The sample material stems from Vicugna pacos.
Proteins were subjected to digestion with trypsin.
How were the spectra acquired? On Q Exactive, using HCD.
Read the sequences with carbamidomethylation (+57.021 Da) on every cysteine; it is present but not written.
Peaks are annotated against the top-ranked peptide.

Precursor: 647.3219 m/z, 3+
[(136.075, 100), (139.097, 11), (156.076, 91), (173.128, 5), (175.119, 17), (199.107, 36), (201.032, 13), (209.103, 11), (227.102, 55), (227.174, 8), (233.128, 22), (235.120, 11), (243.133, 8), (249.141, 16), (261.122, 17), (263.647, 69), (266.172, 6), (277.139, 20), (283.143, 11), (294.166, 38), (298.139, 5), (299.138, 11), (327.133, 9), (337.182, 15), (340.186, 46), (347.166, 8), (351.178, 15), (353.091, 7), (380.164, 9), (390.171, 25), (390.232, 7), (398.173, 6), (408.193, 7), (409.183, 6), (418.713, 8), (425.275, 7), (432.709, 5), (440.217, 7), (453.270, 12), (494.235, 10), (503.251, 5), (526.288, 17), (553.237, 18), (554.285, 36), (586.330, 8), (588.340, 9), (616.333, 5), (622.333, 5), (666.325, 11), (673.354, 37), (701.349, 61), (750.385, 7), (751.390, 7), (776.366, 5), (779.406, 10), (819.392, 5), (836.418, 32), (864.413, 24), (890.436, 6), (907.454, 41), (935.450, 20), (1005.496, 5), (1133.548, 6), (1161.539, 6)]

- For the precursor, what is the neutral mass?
  1938.944 Da, calculated as (m/z − 1.00728) × 3.

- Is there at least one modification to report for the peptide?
  No, there is none to report.

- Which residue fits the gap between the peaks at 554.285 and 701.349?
  The two peaks differ by 147.064; this matches phenylalanine (F), residue mass 147.068.

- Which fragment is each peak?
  {"imm. Y": 136.075, "y1": 156.076, "b5": 701.349, "internal PE": 227.102, "internal PEL": 340.186, "a7": 907.454, "b2": 294.166, "a5": 673.354, "b4": 554.285, "internal PE-CO": 199.107, "a6": 836.418, "y3": 390.171, "b6": 864.413, "internal PY-CO": 233.128, "b2-NH3": 277.139, "b7": 935.450, "y4": 553.237, "a4": 526.288, "internal PY": 261.122, "b5^2": 351.178, "internal PELL": 453.270, "y5": 666.325, "internal YY-CO": 299.138, "y2-H2O": 209.103, "internal HP": 235.120, "y6": 779.406, "internal YY": 327.133, "internal EL": 243.133, "internal LL": 227.174, "internal PYF": 408.193, "internal LYY": 440.217, "y7-H2O": 890.436, "a2": 266.172, "b9": 1161.539, "a9": 1133.548, "y8^2": 503.251, "y8": 1005.496, "internal APE": 298.139, "internal PELLY": 616.333, "b6^2": 432.709}

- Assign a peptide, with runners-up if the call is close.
  RHPYFYAPELLYYAH [0.99]